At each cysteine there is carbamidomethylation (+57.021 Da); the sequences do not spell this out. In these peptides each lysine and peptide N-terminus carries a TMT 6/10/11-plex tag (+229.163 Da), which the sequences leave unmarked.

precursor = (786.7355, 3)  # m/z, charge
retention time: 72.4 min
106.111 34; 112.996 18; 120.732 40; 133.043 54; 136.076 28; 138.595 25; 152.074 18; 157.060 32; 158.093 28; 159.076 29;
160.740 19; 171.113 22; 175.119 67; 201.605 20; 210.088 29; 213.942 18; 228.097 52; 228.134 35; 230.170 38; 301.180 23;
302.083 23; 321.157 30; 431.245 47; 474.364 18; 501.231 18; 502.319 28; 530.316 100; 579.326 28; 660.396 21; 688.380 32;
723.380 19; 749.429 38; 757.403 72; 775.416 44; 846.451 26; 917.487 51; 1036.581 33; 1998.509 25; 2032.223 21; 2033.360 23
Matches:
  SNVASSAACSSASSLGLGLAYR (90%)
Elemental formula: C95[13C]4H165N28[15N]O35S
Precursor mass error: -0.1 ppm
Share of listed intensity explained: 63%
Cleavages seen: 10 of 21
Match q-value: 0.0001
From protein: Alpha-internexin (INA, Q16352)
Residues: 46-67
Precursor neutral mass: 2357.185 Da
Stretches of unproven order: S1-N2, A4-S5, C9-A12, S13-L15, G16-L17, G18-Y21
Matched peaks:
530.316 b3
757.403 b6-18
175.119 y1
133.043 imm(C(cam))
917.487 b8
431.245 b2
775.416 b6
749.429 y7
230.170 intact tag
228.134 int. GLG
1036.581 y10
688.380 b5
321.157 y2-17
159.076 int. AS
136.076 imm(Y)
579.326 y5
502.319 a3
158.093 y1-17
846.451 b7
171.113 int. VA

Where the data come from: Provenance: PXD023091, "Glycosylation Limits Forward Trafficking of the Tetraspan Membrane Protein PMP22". Taxonomy: Homo sapiens. Recorded for this sample: strain: HEK293; material: cell lysate; treatment: anti-myc co-immunoprecipitation (PMP22 bait); extract: anti-myc immunoprecipitate; method: TMT 6-plex, MudPIT LC-MS/MS. Peptides were generated by digestion with trypsin. Fragmentation used: HCD.